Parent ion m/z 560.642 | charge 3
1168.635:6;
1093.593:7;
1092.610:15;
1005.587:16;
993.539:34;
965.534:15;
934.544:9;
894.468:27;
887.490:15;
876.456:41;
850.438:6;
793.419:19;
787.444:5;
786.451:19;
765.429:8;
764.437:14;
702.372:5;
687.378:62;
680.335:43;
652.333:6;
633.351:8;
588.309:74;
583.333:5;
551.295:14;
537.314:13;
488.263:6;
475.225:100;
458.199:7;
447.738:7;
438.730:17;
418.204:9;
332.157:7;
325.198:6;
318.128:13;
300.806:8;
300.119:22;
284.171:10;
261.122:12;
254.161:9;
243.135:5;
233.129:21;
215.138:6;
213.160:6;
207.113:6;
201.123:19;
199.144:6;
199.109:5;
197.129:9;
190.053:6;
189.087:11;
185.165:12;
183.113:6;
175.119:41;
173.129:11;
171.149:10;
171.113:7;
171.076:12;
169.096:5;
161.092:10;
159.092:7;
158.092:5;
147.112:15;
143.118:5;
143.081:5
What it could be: {"RPAPEELTVVLGQDR": "firm, 99%"}
Mods: none
Calculated mass: 1678.9002 Da
Matched intensity: 73%
Source protein: Coagulation factor XII (F12, D3ZTE0)
Residues: 398-412
Precursor neutral mass: 1678.904 Da
Residues whose order the peaks leave open: R1-P2, P4-E5, Q13-D14
Ions assigned: int. LG-CO 143.118, y1-NH3 158.092, int. PA 169.096, int. LG 171.113, int. VV-CO 171.149, int. TV-CO 173.129, y1 175.119, int. TV-H2O 183.113, int. VL-CO 185.165, int. LT-H2O 197.129, int. VV 199.144, int. TV 201.123, int. VL 213.160, int. LT 215.138, int. EL 243.135, b2 254.161, b3 325.198, b6-NH3++ 332.157, y3 418.204, b8-H2O++ 438.730, b8++ 447.738, y4-NH3 458.199, y4 475.225, b9-H2O++ 488.263, b5 551.295, y5 588.309, b6 680.335, y6 687.378, a7 765.429, y7 786.451, b7 793.419, b8-H2O 876.456, y8 887.490, b8 894.468, a9 965.534, b9 993.539, b10 1092.610

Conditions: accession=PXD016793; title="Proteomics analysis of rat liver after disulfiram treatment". Source organism: Rattus norvegicus. The peptides result from digestion with trypsin. Fragment spectra were generated by HCD and measured on Q Exactive.